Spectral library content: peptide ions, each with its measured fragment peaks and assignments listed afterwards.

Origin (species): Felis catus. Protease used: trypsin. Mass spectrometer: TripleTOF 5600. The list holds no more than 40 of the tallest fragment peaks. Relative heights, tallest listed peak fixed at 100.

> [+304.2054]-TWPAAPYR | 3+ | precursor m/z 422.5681
130.066 18
132.081 15
136.077 10 imm. Y
141.103 22 internal PA-CO
142.065 5
143.109 4
159.093 100 imm. W
169.078 7
169.098 24 internal PA
170.062 9
175.121 30 y(1)
187.089 14
201.186 5
206.095 4
233.131 22
240.137 10 internal PAA
261.126 13 internal PY
278.150 11
305.212 16 whole tag
315.183 10
321.156 13 y(2)-NH3
338.187 8 y(2)
362.229 30
375.206 6
388.247 62
406.258 29 b(1)
418.209 44 y(3)-NH3
435.237 33 y(3)
489.255 6 y(4)-NH3
506.266 28 y(4)
506.285 24
546.334 5
564.334 6 a(2)
564.360 5
574.334 4 b(2)-H2O
577.311 56 y(5)
578.330 8
592.338 12 b(2)
674.362 49 y(6)
675.348 5
Confidence: 0.99

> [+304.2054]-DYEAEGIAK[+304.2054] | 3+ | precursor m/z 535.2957
110.073 37
129.103 25
136.076 41 imm. Y
143.107 21
155.083 23
157.099 19
158.083 46
159.106 17
160.085 43
160.094 29
161.112 25
162.095 72
163.097 100
175.120 29
201.185 64
205.193 27
219.194 31
223.203 21
281.048 19
281.063 19
305.210 21 whole tag
323.227 17
362.240 17
397.216 21
420.236 32 b(1)
423.214 17
440.268 18
451.312 65 y(1)
463.208 17
522.362 40 y(2)
548.376 19
591.318 17
684.337 25 a(3)
712.338 59 b(3)
719.378 21
765.360 23 b(4)-H2O
765.394 36
783.381 19 b(4)
969.442 37 b(6)
1069.606 25
Confidence: 0.99

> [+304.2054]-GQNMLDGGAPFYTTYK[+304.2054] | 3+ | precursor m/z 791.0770
129.101 30
136.075 84 imm. Y
143.104 22
147.111 20
159.090 27
171.057 20
201.182 56
203.185 19
205.187 29
217.133 88 internal PF-CO
219.193 38
221.194 21
223.199 22
245.129 54 internal PF
305.210 21
362.231 26 b(1)
368.190 19
408.196 25 internal PFY
451.307 75
451.323 59 y(1)
490.297 25 b(2)
604.323 100
604.345 71 b(3)
614.364 25
614.384 41 y(2)
707.376 18
715.431 41 y(3)
735.380 84 b(4)
816.468 25
816.485 24 y(4)
848.445 34 b(5)
963.464 26
963.498 31 b(6)
979.568 20
1077.521 37 b(8)
1077.559 24
1120.561 19
1148.582 98 b(9)
1149.613 18
1223.642 18 y(7)
Confidence: 0.99

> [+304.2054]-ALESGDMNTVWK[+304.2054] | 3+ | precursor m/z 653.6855
104.055 11 imm. M
110.072 21
129.103 18
136.075 25
139.087 13
141.094 15
143.104 18
145.100 10
145.110 16
147.111 10
149.117 11
159.089 29 imm. W
171.057 11
198.089 16
201.124 11 internal TV
201.184 51
203.183 23
205.191 22
219.193 36
221.195 11
223.201 15
260.090 16
305.210 21 whole tag
305.224 10
376.248 68 b(1)
451.317 76 y(1)
489.332 39 b(2)
549.338 10
618.377 43 b(3)
637.368 10
637.388 66 y(2)
637.411 45
705.405 11 b(4)
735.458 12
877.459 100 b(6)
878.490 10
1008.501 15 b(7)
1008.524 11
1122.536 10 b(8)
1205.559 10 b(9)-H2O
Confidence: 0.99